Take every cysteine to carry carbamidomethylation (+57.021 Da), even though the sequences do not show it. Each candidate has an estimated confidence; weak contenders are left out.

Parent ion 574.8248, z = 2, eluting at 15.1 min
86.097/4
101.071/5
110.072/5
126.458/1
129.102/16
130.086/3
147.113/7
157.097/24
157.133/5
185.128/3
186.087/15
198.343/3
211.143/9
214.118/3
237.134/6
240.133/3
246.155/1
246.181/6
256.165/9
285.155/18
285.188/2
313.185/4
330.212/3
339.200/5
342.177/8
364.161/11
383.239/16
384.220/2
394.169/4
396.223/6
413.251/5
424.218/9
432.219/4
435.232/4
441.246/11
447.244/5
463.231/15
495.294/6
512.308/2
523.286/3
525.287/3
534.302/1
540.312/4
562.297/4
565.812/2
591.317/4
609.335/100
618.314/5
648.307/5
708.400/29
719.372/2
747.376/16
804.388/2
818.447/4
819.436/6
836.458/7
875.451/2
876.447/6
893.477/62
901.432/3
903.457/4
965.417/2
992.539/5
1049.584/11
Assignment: VGVGQVPEHVK [firm]
Modifications: none | Elemental formula: C51H85N15O15 | Matched intensity: 81% | Bond coverage: 9 of 10 | From protein: Fe2OG dioxygenase domain-containing protein (SMACR_05760, A0A8S8ZJZ9) | Taxon: Sordaria macrospora | Neutral mass: 1147.635 Da | Stretches of unproven order: P7-E8
Assigned peaks: {"y1": 147.113, "y2": 246.181, "y3": 383.239, "y5": 609.335, "y6": 708.400, "y7": 836.458, "y8": 893.477, "y8(2+)": 447.244, "y9": 992.539, "y10": 1049.584, "y10(2+)": 525.287, "b2": 157.097, "b3": 256.165, "b4": 313.185, "b5": 441.246, "b6": 540.312, "b9": 903.457, "y1-17": 130.086, "y5-18": 591.317, "y7-18": 818.447, "y7-17": 819.436, "y8-17": 876.447, "b5-17": 424.218, "b6-17": 523.286, "a2": 129.102, "a4": 285.188, "a5": 413.251, "precursor-18(2+)": 565.812, "int GQ": 186.087, "int GVG": 214.118, "int HV": 237.134, "int VGQ": 285.155, "int GVGQ": 342.177, "int PEH": 364.161, "int VGQV": 384.220, "int VPEH": 463.231, "immonium Q": 101.071, "immonium H": 110.072}

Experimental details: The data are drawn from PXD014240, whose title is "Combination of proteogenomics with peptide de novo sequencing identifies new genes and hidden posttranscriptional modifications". Taxon: Sordaria macrospora. Experimental condition: strain: R19027 (wild type); genotype: wild type; genome: PRJNA391581; material: mycelium; time: 7 days; medium: BMM liquid medium; method: trypsin digestion, pH 8. Proteins were subjected to digestion with trypsin.